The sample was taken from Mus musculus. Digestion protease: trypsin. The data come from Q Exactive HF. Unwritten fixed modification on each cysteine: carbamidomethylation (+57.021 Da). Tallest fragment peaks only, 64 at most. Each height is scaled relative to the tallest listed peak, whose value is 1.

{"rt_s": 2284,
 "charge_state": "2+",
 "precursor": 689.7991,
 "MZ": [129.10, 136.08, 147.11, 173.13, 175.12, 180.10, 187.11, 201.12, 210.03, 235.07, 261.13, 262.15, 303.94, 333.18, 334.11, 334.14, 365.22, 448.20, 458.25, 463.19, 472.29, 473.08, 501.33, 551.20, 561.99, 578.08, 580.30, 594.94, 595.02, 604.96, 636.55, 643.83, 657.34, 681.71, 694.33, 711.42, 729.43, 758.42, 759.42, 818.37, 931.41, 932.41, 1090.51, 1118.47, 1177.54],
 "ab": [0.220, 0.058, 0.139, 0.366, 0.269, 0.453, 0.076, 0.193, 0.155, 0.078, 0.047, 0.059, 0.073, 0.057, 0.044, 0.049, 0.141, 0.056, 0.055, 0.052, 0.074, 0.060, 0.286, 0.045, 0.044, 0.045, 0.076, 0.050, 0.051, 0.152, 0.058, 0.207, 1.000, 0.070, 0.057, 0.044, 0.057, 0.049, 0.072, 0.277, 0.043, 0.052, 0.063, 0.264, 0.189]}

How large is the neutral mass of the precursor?
Applying (m/z − 1.00728) × 2 yields 1377.584 Da.

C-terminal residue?
Lysine, i.e. K.

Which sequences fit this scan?
IM[Oxidation]ADNPSWDGEK
Confidence: 99%

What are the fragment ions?
- 129.10: y1-H2O
- 147.11: y1
- 261.13: b2
- 333.18: y3
- 448.20: y4
- 818.37: y7
- 932.41: y8
- 1118.47: y10

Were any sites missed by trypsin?
Missed cleavages: none.